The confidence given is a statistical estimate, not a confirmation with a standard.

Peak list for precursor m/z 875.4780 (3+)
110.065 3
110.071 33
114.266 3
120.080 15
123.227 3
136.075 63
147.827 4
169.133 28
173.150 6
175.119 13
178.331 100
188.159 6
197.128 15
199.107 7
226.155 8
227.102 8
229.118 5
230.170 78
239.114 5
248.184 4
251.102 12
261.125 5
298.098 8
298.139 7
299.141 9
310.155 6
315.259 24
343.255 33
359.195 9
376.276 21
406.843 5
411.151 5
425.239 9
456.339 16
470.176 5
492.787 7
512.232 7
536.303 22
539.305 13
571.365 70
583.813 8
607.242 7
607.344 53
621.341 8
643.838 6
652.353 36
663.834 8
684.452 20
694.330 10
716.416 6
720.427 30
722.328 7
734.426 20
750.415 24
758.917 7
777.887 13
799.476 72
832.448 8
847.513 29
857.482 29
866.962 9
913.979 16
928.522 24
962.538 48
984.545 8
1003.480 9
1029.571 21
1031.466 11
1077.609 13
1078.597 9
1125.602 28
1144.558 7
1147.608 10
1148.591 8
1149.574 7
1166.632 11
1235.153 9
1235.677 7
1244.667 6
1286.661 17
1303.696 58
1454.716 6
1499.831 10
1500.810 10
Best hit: [+229.1629]-IIDIN[+0.9840]YYPVPEAC[+57.0215]LSNK[+229.1629]R
Probability: 0.99
Mods: a TMT 6/10/11-plex tag on the N-terminus, deamidation on N5, carbamidomethylation on C13 and a TMT 6/10/11-plex tag on K17 | Formula: C113[13C]8H192N26[15N]2O34S | Monoisotopic mass: 2623.4086 Da | Mass error: +1.4 ppm | Bonds covered: 10 of 17 | From protein: Ribonucleoside-diphosphate reductase large subunit (RRM1, P23921) | Residues: 480-497 | Precursor neutral mass: 2623.412 Da
Fragment annotation:
intact tag: 230.170
b5: 799.476
b3: 571.365
Y immonium: 136.075
y9: 1303.696
b6: 962.538
y9++: 652.353
b1: 343.255
b7: 1125.602
a1: 315.259
y11++: 750.415
b4: 684.452
y9-NH3: 1286.661
b2: 456.339
y7++: 539.305
y1: 175.119
y7: 1077.609
y11: 1499.831
int(PEA): 298.139
y9-NH3++: 643.838

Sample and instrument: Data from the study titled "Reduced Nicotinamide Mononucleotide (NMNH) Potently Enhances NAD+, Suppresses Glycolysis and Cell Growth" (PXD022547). The sample under study is from Homo sapiens. For digestion, trypsin was used. Fragmentation by HCD; spectra measured on Orbitrap Fusion Lumos.